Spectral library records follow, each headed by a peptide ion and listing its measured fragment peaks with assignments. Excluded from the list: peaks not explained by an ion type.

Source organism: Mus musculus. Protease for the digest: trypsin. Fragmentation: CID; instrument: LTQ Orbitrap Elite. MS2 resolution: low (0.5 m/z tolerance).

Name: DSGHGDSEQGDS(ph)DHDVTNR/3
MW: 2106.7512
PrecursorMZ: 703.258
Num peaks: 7
463.19 2 y8-H3PO4²⁺
512.30 2 y8²⁺
549.22 2 y10-H3PO4²⁺
598.23 2 y10²⁺
664.86 32 y18³⁺
670.87 100 p-H3PO4³⁺
807.46 3 y15-H3PO4²⁺
ID confidence: secure, 98%